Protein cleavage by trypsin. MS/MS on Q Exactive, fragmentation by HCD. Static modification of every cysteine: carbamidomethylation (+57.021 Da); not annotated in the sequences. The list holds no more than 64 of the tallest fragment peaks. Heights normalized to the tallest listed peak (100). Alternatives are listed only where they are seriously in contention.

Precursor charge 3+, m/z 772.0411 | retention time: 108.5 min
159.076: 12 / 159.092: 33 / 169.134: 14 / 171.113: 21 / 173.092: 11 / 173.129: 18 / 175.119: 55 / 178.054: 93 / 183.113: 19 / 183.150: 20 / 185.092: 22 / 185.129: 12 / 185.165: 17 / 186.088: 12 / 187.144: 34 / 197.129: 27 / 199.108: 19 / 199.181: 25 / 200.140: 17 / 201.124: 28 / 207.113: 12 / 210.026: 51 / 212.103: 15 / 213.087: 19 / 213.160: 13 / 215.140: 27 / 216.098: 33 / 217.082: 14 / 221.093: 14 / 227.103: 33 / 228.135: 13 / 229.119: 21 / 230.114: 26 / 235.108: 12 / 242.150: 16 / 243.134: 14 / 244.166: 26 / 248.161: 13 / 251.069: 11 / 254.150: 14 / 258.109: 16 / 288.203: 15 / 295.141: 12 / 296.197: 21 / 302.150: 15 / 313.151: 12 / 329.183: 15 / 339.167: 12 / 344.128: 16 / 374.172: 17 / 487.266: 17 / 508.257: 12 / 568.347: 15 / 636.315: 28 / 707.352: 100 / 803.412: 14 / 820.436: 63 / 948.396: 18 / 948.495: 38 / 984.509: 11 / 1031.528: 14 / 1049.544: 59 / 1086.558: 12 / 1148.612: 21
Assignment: ASYGVEDPEFAVTQLAQTTMR
Probability: 0.99
Lower-ranked matches: none
PTMs: none
Calculated monoisotopic mass: 2313.0947 Da
Share of listed intensity explained: 32%
Cleavages seen: 10 of 20
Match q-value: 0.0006
Neutral mass: 2313.101 Da
Residues the ladder does not order: A1-S2, Y3-E9, F10-A11, T18-M20
Marked peaks:
b2: 159.08
y1: 175.12
internal VTQ: 329.18
internal PEF: 374.17
y4: 508.26
y5: 636.32
y6: 707.35
y7-NH3: 803.41
y7: 820.44
b9: 948.40
y8: 948.50
y9-H2O: 1031.53
y9: 1049.54
y10: 1148.61